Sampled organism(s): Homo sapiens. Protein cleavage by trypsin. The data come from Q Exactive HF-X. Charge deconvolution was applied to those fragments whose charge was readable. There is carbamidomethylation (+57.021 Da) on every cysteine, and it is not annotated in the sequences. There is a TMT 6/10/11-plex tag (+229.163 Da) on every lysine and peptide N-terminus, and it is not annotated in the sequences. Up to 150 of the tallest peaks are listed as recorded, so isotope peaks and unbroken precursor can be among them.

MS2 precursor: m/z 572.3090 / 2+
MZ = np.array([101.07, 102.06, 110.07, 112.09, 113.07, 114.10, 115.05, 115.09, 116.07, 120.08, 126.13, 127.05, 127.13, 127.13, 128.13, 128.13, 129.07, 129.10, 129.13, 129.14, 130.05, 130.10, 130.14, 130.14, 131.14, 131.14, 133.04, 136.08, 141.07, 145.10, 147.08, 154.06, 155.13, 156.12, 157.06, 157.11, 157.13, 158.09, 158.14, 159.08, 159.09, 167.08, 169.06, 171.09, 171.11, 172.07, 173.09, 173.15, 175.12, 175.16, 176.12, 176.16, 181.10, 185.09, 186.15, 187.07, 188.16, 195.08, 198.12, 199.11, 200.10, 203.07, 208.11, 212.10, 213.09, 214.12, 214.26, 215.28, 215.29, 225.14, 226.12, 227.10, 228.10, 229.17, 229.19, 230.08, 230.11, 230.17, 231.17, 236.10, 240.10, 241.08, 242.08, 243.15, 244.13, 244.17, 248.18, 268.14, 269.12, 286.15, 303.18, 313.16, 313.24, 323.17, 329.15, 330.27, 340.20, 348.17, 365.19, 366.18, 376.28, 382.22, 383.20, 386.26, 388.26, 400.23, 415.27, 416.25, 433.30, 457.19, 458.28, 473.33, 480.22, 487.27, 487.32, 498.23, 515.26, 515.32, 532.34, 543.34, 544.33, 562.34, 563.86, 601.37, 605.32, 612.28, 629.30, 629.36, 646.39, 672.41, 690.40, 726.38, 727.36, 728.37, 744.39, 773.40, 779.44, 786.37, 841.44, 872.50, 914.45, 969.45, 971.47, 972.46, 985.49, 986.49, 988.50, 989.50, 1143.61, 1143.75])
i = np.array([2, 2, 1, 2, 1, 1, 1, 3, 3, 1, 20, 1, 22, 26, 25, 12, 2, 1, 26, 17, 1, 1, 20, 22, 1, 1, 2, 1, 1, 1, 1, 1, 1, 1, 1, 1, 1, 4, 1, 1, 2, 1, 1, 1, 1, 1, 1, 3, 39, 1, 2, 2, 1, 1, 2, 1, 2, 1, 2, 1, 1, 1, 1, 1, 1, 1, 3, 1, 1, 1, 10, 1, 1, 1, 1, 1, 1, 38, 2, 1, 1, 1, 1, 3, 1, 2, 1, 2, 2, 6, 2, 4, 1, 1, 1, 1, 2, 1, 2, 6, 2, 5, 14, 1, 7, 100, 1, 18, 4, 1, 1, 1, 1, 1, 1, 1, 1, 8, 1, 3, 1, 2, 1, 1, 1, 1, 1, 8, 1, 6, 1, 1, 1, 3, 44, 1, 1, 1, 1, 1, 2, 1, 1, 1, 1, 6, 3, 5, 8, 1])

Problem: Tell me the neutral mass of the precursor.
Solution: Result 1142.603 Da; calc: (m/z − 1.00728) × 2.

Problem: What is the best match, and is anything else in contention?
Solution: WVNDPQR, probability 0.99

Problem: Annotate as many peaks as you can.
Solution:
| m/z | ion |
|---|---|
| 101.07 | imm Q |
| 112.09 | imm R-NH3 |
| 126.13 | tag reporter |
| 127.13 | tag reporter |
| 127.13 | tag reporter |
| 128.13 | tag reporter |
| 128.13 | tag reporter |
| 129.13 | tag reporter |
| 129.14 | tag reporter |
| 130.14 | tag reporter |
| 130.14 | tag reporter |
| 131.14 | tag reporter |
| 131.14 | tag reporter |
| 157.11 | y(1)-H2O |
| 158.09 | y(1)-NH3 |
| 159.09 | imm W |
| 175.12 | y(1) |
| 176.12 | y(1) isotope |
| 185.09 | internal DP-CO |
| 198.12 | internal PQ-CO |
| 213.09 | internal DP |
| 214.12 | internal VN |
| 226.12 | internal PQ |
| 230.08 | internal ND |
| 230.17 | cleaved tag |
| 231.17 | cleaved tag isotope |
| 286.15 | y(2)-NH3 |
| 303.18 | y(2) |
| 329.15 | internal VND |
| 382.22 | y(3)-H2O |
| 383.20 | y(3)-NH3 |
| 388.26 | a(1) |
| 400.23 | y(3) |
| 416.25 | b(1) |
| 487.32 | a(2) |
| 498.23 | y(4)-NH3 |
| 515.26 | y(4) |
| 515.32 | b(2) |
| 601.37 | a(3) |
| 612.28 | y(5)-NH3 |
| 629.30 | y(5) |
| 629.36 | b(3) |
| 726.38 | b(4)-H2O |
| 727.36 | b(4)-NH3 |
| 728.37 | y(6) |
| 744.39 | b(4) |
| 841.44 | b(5) |
| 1143.61 | precursor |

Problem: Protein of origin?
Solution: Golgi phosphoprotein 3-like (GOLPH3L, Q9H4A5), residues 211 to 217.